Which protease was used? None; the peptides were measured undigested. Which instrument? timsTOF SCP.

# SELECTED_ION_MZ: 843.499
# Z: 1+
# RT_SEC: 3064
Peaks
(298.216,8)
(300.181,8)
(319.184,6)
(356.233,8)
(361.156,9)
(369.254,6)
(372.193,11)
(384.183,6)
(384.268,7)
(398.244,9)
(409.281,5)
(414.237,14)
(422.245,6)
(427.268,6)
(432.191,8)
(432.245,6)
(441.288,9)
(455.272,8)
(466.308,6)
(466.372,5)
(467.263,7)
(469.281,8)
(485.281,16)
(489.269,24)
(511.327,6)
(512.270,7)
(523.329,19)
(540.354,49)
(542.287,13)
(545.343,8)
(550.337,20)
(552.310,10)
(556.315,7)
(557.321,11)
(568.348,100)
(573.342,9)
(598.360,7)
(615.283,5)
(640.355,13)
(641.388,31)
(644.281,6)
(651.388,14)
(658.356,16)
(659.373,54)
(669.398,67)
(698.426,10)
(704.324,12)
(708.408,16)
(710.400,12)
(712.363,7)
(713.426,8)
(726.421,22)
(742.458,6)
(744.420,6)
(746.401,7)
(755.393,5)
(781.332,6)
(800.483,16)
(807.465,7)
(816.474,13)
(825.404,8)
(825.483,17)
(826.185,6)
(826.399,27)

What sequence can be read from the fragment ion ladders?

Precursor record: m/z 843.499 | charge 1+ | neutral mass 842.492 Da.

With water plus a proton (19.018) as the starting point, the y ladder from the C-terminus reads:
y 432.245: +413.227 = residues not identified by this step
y 489.269: +57.024 = G
y 659.373: +170.104 = perhaps A + V, or G + L/I (order unknown)
Gap from the last y ion to MH+: 184.13 = perhaps A + L/I (order unknown)

Take a proton (1.007) as the start and read the b series from the N-terminus:
b 469.281: +468.274 = residues not identified by this step
b 568.348: +99.067 = V
b 669.398: +101.050 = T
b 726.421: +57.023 = G
From the last b ion to the whole peptide (MH+, less water): 99.07 = V

Between the cleavages of b 469.281 and y 432.245, by the precursor mass: 57.02 = G

What the steps support is <gap 184.13><gap 170.104>GGVTGV; they leave the rest open.

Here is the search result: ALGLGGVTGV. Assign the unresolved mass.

AL weighs 184.121, for the gap of 184.13.
GL weighs 170.106, for the gap of 170.104.
Peptide mass: 842.486 Da (calculated).

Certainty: very high
Assignments: y5-H2O at 414.237 | y5 at 432.245 | a6 at 441.288 | b6 at 469.281 | y6 at 489.269 | a7 at 540.354 | b7-H2O at 550.337 | b7 at 568.348 | b8-H2O at 651.388 | y8 at 659.373 | b8 at 669.398 | a9 at 698.426 | b9-H2O at 708.408 | b9 at 726.421 | parent-H2O at 825.483